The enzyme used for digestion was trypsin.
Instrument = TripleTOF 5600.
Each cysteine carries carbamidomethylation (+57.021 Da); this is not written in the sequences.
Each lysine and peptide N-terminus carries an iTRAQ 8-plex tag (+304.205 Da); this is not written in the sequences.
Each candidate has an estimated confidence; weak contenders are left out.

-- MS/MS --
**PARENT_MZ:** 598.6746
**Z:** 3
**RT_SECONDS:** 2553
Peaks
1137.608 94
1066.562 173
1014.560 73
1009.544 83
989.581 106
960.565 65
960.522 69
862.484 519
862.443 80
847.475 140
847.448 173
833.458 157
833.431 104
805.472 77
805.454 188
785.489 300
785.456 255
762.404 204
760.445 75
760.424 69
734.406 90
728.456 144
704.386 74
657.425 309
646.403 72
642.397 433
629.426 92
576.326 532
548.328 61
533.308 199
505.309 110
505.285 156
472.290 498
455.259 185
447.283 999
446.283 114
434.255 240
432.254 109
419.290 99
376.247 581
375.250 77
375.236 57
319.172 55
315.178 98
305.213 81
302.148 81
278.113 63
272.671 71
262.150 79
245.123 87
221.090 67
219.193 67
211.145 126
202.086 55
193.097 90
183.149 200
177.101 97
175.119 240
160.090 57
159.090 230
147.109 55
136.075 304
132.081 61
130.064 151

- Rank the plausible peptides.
  1. AAPLAGFGYGLPISR (99%)

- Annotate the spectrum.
  136.075 Y immonium; 175.119 y1; 183.149 internal PL-CO; 193.097 internal GY-CO; 211.145 internal PL; 221.090 internal GY; 245.123 y2-NH3; 262.150 y2; 278.113 internal GYG; 305.213 intact tag; 375.236 y3; 376.247 b1; 419.290 a2; 447.283 b2; 455.259 y4-NH3; 472.290 y4; 505.285 y9++; 629.426 a4; 642.397 y6; 657.425 b4; 728.456 b5; 785.489 b6; 805.454 y7; 862.484 y8; 989.581 b8; 1009.544 y9; 1066.562 y10; 1137.608 y11
Further peaks fit a co-eluting peptide: EAAWAISNLTISGR (3+, m/z 598.33): 319.172 y3; 432.254 y4; 533.308 y5; 762.404 b4